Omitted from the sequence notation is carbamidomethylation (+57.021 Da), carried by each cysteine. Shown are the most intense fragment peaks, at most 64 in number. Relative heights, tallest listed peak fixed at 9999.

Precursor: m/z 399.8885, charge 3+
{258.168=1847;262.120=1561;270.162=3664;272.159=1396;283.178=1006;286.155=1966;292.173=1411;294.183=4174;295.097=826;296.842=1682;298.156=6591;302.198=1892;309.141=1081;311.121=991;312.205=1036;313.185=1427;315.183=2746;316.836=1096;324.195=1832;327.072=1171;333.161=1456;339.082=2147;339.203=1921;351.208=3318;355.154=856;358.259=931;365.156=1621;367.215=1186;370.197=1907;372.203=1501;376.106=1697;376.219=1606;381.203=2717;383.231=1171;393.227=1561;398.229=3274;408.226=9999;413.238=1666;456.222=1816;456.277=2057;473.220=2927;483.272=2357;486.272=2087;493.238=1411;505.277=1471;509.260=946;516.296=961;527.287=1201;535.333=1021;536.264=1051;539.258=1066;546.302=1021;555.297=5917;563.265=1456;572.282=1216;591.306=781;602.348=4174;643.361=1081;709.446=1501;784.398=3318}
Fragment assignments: 294.18: y2, 351.21: y3, 408.23: y4, 555.30: y5, 784.40: y8, 286.16: b2, 643.36: b6, 262.12: int FGG, 372.20: int WKG
Peptide: VWKGTAFGGFK
P(correct): 0.99
Next best: -
Modifications: none; Molecular formula: C59H84N14O13; Share of listed intensity explained: 27%; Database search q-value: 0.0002; Protein: S-(hydroxymethyl)glutathione dehydrogenase (A0A8I6YNZ7); Protein's organism: Hordeum vulgare; Neutral mass: 1196.644 Da; Stretches of unproven order: V1-W2, G4-A6, F10-K11

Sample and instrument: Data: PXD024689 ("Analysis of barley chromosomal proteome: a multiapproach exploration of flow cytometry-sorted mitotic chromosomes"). Sample from Hordeum vulgare. Recorded for this sample: strain: Morex. Digestion of the proteins employed trypsin. Data were collected on maXis.